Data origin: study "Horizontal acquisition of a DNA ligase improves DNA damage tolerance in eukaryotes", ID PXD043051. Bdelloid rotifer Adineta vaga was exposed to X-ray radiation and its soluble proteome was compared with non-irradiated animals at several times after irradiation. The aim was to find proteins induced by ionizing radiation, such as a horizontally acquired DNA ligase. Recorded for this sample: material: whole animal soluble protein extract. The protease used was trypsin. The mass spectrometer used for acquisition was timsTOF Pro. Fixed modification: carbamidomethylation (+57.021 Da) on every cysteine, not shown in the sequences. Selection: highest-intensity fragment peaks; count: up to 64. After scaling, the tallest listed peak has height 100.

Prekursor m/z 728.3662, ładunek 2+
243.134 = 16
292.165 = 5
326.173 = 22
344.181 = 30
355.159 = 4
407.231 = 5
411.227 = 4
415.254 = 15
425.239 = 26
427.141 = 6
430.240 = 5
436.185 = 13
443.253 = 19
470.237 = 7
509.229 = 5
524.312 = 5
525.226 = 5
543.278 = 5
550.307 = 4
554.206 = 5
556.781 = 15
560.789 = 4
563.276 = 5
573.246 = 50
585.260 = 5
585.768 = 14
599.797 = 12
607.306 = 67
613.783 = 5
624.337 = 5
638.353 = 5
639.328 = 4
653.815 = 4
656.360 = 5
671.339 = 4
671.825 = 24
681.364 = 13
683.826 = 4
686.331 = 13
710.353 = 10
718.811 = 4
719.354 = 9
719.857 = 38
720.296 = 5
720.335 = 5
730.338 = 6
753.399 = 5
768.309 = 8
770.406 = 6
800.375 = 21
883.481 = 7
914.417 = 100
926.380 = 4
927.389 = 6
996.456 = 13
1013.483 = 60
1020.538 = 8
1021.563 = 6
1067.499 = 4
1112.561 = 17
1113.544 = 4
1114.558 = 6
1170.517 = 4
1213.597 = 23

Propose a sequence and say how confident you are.
IETVVNNLHCEK
Est. probability: 99%

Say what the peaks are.
b2 at 243.134 | b3-H2O at 326.173 | b3 at 344.181 | a4 at 415.254 | b4-H2O at 425.239 | int. HCE at 427.141 | y3 at 436.185 | b4 at 443.253 | b5-H2O at 524.312 | int. NLHC at 525.226 | y9 2+ at 556.781 | y4 at 573.246 | y10 2+ at 607.306 | b6-H2O at 638.353 | b6-NH3 at 639.328 | b6 at 656.360 | y11 2+ at 671.825 | y5 at 686.331 | prec-H2O 2+ at 719.354 | prec-NH3 2+ at 719.857 | b7 at 770.406 | y6 at 800.375 | b8 at 883.481 | y7 at 914.417 | y8-NH3 at 996.456 | y8 at 1013.483 | b9 at 1020.538 | y9 at 1112.561 | y10 at 1213.597

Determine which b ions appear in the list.
b2, b3, b4, b6, b7, b8 and b9.

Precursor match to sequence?
The m/z calculates to 728.3667, so the error is -0.6 ppm.

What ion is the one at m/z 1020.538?
Assignment for m/z 1020.538: b9, i.e. the first 9 residues (IETVVNNLH), charge 1+.

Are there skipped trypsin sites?
None were missed.